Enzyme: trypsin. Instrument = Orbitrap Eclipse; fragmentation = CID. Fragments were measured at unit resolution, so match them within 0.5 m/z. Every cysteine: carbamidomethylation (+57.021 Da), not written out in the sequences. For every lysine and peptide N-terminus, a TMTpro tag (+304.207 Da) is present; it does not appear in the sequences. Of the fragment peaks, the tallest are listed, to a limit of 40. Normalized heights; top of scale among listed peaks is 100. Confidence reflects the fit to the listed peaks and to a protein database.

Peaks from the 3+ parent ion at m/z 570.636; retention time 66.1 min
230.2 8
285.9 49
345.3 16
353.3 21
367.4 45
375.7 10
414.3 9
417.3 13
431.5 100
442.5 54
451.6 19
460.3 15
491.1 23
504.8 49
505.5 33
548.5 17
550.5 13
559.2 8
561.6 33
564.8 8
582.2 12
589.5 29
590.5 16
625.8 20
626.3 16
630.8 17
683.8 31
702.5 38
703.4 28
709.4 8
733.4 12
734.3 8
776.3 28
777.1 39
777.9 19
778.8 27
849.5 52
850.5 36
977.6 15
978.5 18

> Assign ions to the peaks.
m/z 345.3: y3 +AVR
m/z 460.3: y4 +D
m/z 589.5: y5 +E
m/z 702.5: y6 +L
m/z 849.5: y7 +F
m/z 977.6: y8 +Q
m/z 442.5: b1 +H
m/z 285.9: b2++ +Q
m/z 733.4: b3 +Y
m/z 367.4: b3++
m/z 431.5: b4++ +Q
m/z 504.8: b5++ +F
m/z 561.6: b6++ +L
m/z 683.8: b8++ +ED
m/z 414.3: a1
m/z 625.8: b7++ or y10-H2O++
m/z 564.8: precursor-H2O+++
m/z 850.5: y7 iso1

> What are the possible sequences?
1. HQYQFLEDAVR - 99%

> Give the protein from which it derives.
Transcription intermediary factor 1-beta (Trim28, Q62318), residues 241 to 251.

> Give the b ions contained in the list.
b1, b2, b3, b4, b5, b6 and b8.

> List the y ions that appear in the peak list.
y3, y4, y5, y6, y7 and y8.

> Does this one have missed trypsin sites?
Count: 0.